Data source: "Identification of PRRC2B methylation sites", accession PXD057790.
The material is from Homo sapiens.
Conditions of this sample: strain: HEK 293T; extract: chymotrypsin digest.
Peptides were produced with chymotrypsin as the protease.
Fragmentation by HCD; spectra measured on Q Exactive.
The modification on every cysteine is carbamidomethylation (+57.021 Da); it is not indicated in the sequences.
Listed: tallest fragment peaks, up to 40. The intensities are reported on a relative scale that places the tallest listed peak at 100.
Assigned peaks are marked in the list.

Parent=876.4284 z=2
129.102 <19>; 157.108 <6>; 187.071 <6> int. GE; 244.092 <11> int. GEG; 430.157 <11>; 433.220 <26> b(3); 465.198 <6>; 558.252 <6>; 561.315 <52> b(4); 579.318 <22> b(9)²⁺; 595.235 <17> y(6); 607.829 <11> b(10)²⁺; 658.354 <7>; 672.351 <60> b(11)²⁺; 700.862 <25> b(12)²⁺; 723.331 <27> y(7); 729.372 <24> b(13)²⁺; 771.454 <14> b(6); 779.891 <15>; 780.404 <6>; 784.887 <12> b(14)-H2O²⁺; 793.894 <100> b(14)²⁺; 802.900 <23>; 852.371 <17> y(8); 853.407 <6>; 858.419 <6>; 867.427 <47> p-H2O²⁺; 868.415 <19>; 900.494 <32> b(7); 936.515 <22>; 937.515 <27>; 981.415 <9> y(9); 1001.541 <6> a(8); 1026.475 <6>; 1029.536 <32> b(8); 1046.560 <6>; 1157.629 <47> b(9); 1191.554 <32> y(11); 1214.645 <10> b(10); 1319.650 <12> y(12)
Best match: RFEKPLEEKGEGGEF (confidence 0.90)
Modifications: none | Mass error: -5.9 ppm | Bonds covered: 11 of 14 | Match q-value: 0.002 | Source protein: SERPINE1 mRNA-binding protein 1 (SERBP1, Q8NC51) | Taxon: Homo sapiens | Neutral mass: 1750.842 Da | Cleavage: one end was not made by the enzyme